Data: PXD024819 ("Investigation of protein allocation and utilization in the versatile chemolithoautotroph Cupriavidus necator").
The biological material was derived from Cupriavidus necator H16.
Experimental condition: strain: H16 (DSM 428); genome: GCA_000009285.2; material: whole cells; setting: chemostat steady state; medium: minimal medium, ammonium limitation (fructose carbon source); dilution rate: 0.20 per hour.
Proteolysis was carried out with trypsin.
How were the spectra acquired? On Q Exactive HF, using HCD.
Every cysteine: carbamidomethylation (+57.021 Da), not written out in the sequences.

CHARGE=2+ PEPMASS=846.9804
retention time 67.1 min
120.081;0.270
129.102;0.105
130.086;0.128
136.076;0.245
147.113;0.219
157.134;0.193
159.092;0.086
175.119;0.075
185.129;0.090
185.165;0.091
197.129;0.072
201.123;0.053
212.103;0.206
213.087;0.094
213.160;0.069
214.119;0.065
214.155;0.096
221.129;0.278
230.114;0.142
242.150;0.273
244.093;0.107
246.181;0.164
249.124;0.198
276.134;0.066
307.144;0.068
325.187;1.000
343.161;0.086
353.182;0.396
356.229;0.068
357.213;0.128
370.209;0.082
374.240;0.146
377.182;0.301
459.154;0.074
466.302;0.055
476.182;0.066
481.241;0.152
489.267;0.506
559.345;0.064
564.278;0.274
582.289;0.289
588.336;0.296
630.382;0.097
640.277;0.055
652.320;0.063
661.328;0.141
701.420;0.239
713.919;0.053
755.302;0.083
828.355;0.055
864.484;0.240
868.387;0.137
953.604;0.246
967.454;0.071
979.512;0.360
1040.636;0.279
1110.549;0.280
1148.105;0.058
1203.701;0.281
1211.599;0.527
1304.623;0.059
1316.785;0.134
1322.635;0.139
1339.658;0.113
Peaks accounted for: y1+ 147.11, y2+ 246.18, y5+ 559.35, y6+ 630.38, y9+ 953.60, y10+ 1040.64, y11+ 1203.70, y12+ 1316.79, b2+ 249.12, b3+ 377.18, y1-H2O+ 129.10, y1-NH3+ 130.09, y3-H2O+ 357.21, y13-H2O++ 713.92, a2+ 221.13, int. PLIAA 466.30, immonium F 120.08, immonium Y 136.08
Leading candidate: TFQLYSPLIAAIEVK, near certain, 99%
Modifications: none; Chemical formula: C81H129N17O22; Protein: Large ribosomal subunit protein bL19 (rplS, Q0KD78)